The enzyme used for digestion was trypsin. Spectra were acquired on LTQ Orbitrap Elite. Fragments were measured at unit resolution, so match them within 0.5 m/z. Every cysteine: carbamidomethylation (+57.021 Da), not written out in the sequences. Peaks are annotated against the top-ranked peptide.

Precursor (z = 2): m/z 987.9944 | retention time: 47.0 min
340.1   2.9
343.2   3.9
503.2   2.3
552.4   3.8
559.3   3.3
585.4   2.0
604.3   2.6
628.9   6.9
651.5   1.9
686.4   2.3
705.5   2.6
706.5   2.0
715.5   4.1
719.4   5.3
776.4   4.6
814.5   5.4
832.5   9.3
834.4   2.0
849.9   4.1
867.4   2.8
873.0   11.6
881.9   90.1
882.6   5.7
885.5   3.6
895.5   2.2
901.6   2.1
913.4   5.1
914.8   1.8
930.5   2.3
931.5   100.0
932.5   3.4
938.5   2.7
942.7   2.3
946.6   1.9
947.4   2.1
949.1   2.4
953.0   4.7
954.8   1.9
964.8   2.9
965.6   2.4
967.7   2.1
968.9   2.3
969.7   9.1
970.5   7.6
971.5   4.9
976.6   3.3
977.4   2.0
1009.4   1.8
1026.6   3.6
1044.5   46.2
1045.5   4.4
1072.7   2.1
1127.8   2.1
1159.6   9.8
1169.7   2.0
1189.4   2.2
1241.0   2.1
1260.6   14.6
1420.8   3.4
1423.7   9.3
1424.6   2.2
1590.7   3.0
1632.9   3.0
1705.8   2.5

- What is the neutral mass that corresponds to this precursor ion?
  1973.974 Da, i.e. (m/z − 1.00728) × 2.

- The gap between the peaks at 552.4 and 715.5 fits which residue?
  The gap amounts to 163.1; the matching residue is tyrosine (Y) at residue mass 163.1.

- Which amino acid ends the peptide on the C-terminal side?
  R, arginine.

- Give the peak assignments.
  y3 +PAR 343.2 | y5 +TD 559.3 | y7 +QM(+15.99) 834.4 | y8 +P 931.5 | y9 +I 1044.5 | y10 +D 1159.6 | y11 +T 1260.6 | y12 +Y 1423.7 | y15^2 +PEL 881.9 | y16^2 +I 938.5 | b5 552.4 | b6 +Y 715.5 | b14 1632.9 | y15-H2O^2 873.0 | y8 M+1 932.5 | y9 M+1 1045.5 | y12 M+1 1424.6

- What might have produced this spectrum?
  VIPELYTDIPQM(+15.99)TDPAR - almost certain, 99%